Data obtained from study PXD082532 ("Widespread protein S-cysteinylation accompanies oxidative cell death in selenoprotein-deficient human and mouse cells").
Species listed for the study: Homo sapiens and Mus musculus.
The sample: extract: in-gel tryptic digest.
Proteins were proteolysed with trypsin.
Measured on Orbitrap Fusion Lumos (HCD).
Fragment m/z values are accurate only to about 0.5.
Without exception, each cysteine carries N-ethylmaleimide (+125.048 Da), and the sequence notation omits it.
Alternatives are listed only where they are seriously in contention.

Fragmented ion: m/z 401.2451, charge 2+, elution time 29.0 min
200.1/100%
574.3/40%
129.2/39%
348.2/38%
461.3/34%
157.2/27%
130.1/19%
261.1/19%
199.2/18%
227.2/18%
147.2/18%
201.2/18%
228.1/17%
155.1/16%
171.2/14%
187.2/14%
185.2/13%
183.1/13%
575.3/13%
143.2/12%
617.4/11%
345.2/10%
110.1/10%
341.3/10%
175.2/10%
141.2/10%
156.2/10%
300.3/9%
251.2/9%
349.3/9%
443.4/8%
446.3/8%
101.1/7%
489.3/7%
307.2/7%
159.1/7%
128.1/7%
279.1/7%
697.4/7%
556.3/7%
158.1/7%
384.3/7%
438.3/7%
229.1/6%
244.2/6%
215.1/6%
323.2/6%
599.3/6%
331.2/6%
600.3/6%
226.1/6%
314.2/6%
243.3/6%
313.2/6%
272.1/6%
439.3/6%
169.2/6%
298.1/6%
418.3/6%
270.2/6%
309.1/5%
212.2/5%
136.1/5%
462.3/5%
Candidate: NIILSNK (fairly high)
Mass error: +0.1 ppm
Explained intensity: 45%
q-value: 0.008
Protein: DNA ligase 4 (LIG4, P49917)
Precursor neutral mass: 800.476 Da
Residues whose order the peaks leave open: N1-I2
Peak assignments: {"y1-H2O": 129.2, "y1": 147.2, "a2": 200.1, "b2": 228.1, "y2-NH3": 244.2, "y2": 261.1, "a3": 313.2, "b3-H2O": 323.2, "y3-NH3": 331.2, "b3": 341.3, "y3": 348.2, "y4": 461.3, "y4 iso1": 462.3, "y5-H2O": 556.3, "y5": 574.3, "y5 iso1": 575.3}